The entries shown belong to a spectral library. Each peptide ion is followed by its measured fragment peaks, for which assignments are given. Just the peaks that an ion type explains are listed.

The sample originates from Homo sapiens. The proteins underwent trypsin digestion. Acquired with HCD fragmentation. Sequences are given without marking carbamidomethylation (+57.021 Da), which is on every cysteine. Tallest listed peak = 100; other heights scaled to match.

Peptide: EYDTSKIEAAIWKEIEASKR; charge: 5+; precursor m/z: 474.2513
102.055, 19% [a1]
136.076, 100% [Imm-Y]
159.092, 35% [Imm-W]
171.077, 6% [TS-H2O internal]
175.119, 15% [y1]
189.087, 21% [TS internal]
195.627, 3% [y3++]
198.124, 5% [SK-H2O internal]
215.139, 10% [IE-CO internal]
216.134, 18% [SK internal]
217.081, 9% [DT internal]
231.146, 18% [y4++]
243.133, 8% [IE internal]
265.118, 13% [a2]
275.103, 24% [b2-H2O]
286.662, 7% [y5-H2O++]
303.213, 5% [y2]
315.182, 9% [WK internal]
352.208, 5% [y6++]
382.881, 10% [y9+++]
385.208, 3% [IEAA internal]
390.130, 8% [b3-H2O]
390.247, 18% [y3]
407.725, 5% [y7-H2O++]
416.730, 3% [y7++]
420.574, 9% [y10+++]
444.258, 7% [y11+++]
461.283, 29% [y4]
467.933, 5% [y12+++]
472.268, 3% [y8-NH3++]
480.777, 26% [y8++]
491.177, 5% [b4-H2O]
500.272, 3% [KEIE internal]
548.641, 7% [y14+++]
564.812, 3% [y9-H2O++]
565.306, 7% [y9-NH3++]
573.818, 58% [y9++]
590.327, 24% [y5]
620.344, 11% [y16+++]
630.357, 24% [y10++]
654.033, 3% [y17+++]
654.366, 5% [y17+++ 13C]
665.878, 13% [y11++]
666.380, 14% [y11++ 13C]
692.377, 4% [y18+++]
701.391, 23% [y12++]
703.414, 16% [y6]
757.402, 5% [y13-NH3++]
765.916, 14% [y13++]
822.459, 12% [y14++]
832.455, 34% [y7]
960.547, 12% [y8]
1146.620, 6% [y9]
Estimated probability: 99%

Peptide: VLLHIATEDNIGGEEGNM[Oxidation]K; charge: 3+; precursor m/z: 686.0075
110.072, 10% [Imm-H]
129.103, 6% [y1-H2O]
130.087, 5% [y1-NH3]
147.113, 5% [y1]
185.166, 24% [a2]
213.161, 22% [b2]
223.157, 12% [LH-CO internal]
230.078, 9% [DN internal]
230.151, 8% [y2-CH4SO]
231.100, 6% [TE internal]
251.152, 13% [LH internal]
294.150, 26% [y2]
364.235, 22% [LLH internal]
401.217, 25% [y4-CH4SO]
463.304, 27% [b4]
465.216, 25% [y4]
530.257, 28% [y5-CH4SO]
548.396, 7% [a5]
576.246, 7% [y5-H2O]
576.392, 41% [b5]
594.257, 26% [y5]
647.429, 38% [b6]
705.303, 7% [y13++]
716.327, 28% [y7-CH4SO]
723.296, 7% [y6]
730.463, 9% [b7-H2O]
748.471, 9% [b7]
773.346, 82% [y8-CH4SO]
780.313, 17% [y7]
837.344, 100% [y8]
992.542, 23% [b9]
1078.593, 7% [a10]
1088.564, 7% [b10-H2O]
1106.589, 71% [b10]
Estimated probability: 99%

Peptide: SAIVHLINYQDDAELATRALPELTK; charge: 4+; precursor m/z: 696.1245
101.072, 18% [Imm-Q]
102.055, 18% [Imm-E]
110.072, 36% [Imm-H]
129.102, 29% [y1-H2O]
130.087, 17% [y1-NH3]
131.082, 42% [a2]
136.076, 100% [Imm-Y]
147.113, 32% [y1]
159.077, 25% [b2]
185.165, 25% [IV-CO internal]
199.181, 10% [LI-CO internal]
213.160, 13% [IV internal]
227.103, 9% [PE internal]
227.175, 10% [LI internal]
228.134, 9% [IN internal]
237.135, 8% [y4-NH3++]
243.134, 7% [EL internal]
244.166, 8% [a3]
248.160, 23% [y2]
250.119, 11% [NY-CO internal]
251.151, 10% [HL internal]
272.161, 10% [b3]
278.112, 7% [NY internal]
292.129, 14% [YQ internal]
350.220, 19% [IVH internal]
361.244, 10% [y3]
506.285, 11% [b9++]
508.291, 16% [b5]
587.342, 30% [y5]
606.874, 13% [y11++]
621.373, 35% [b6]
671.391, 17% [y12++]
706.909, 20% [y13++]
707.412, 24% [y13++ 13C]
734.457, 29% [b7]
764.422, 38% [y14++]
812.923, 7% [y15-H2O++]
821.935, 90% [y15++]
848.497, 46% [b8]
885.964, 32% [y16++]
1011.575, 17% [b9]
1024.511, 10% [y18++]
Estimated probability: 99%

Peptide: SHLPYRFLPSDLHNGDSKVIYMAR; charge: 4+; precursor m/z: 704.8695
110.072, 26% [Imm-H]
120.082, 10% [Imm-F]
136.077, 15% [Imm-Y]
175.120, 8% [y1]
197.104, 10% [a2]
207.089, 3% [b2-H2O]
216.135, 2% [SK internal]
223.157, 6% [HL-CO internal]
225.100, 100% [b2]
251.152, 6% [HL internal]
320.174, 7% [b3-H2O]
338.184, 44% [b3]
377.203, 2% [y3]
424.157, 2% [HNGD internal]
484.275, 3% [y8++]
507.786, 9% [b8++]
540.261, 21% [y4]
627.322, 3% [y11++]
653.350, 26% [y5]
657.339, 2% [b11++]
677.383, 10% [PYRFL internal]
683.111, 5% [y23++++]
683.360, 6% [y23++++ 13C]
689.019, 2% [b18+++]
695.856, 12% [y12++]
722.042, 3% [b19+++]
743.877, 2% [y13-NH3++]
752.411, 33% [y6]
827.096, 48% [y21+++]
853.427, 3% [y15++]
864.790, 21% [y22+++]
865.126, 43% [y22+++ 13C]
901.951, 9% [y16++]
902.455, 17% [y16++ 13C]
925.457, 7% [b16++]
1014.557, 9% [b8]
1139.603, 8% [y10]
1253.628, 13% [y11]
1313.668, 3% [b11]
Estimated probability: 99%

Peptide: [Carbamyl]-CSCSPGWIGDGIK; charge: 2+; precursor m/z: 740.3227
129.103, 30% [y1-H2O]
130.087, 18% [y1-NH3]
133.043, 91% [Imm-C(cam)]
147.113, 46% [y1]
155.082, 10% [PG internal]
159.092, 19% [Imm-W]
176.049, 85% [a1]
204.044, 96% [b1]
220.075, 17% [SC-CO internal]
230.078, 9% [GDG internal]
248.070, 20% [SC internal]
260.197, 6% [y2]
273.065, 9% [b2-H2O]
291.075, 19% [b2]
317.219, 33% [y3]
341.161, 26% [PGW internal]
343.163, 14% [IGDG internal]
432.248, 10% [y4]
454.245, 9% [PGWI internal]
471.256, 6% [y5-H2O]
471.758, 11% [y9++]
489.268, 91% [y5]
602.351, 53% [y6]
626.293, 22% [PGWIGD internal]
788.436, 17% [y7]
845.451, 22% [y8]
942.505, 100% [y9]
1029.538, 25% [y10]
1276.607, 15% [y12]
Estimated probability: 99%